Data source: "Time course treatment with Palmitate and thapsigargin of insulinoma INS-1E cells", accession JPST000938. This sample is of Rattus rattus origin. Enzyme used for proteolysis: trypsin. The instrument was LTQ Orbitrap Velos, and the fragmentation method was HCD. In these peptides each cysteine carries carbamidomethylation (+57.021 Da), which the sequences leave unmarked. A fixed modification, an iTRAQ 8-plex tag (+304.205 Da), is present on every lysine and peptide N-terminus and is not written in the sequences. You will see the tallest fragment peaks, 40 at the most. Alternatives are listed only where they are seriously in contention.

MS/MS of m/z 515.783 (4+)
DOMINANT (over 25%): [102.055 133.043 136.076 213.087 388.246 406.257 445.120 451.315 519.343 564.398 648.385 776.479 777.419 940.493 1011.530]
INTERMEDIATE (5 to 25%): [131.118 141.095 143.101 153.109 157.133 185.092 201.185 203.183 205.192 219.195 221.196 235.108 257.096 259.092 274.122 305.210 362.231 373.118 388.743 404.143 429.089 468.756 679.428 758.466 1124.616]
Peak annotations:
mz,ion
451.315,y1+ +K
564.398,y2+ +L
679.428,y3+ +D
776.479,y4+ +P
388.743,y4++
468.756,y5++ +C
406.257,b1+ +T
519.343,b2+ +I
648.385,b3+ +E
777.419,b4+ +E
940.493,b5+ +Y
1011.530,b6+ +A
1124.616,b7+ +I
758.466,y4-H2O+
185.092,internal PD-CO
213.087,internal PD
235.108,internal YA
259.092,internal EE
274.122,internal IC
373.118,internal CPD
102.055,immonium E
133.043,immonium C(cam)
136.076,immonium Y
305.210,intact tag
Proposed peptide: TIEEYAICPDLK
Assignment confidence: 99%
Chemical formula: C78[13C]14H150N20[15N]2O28S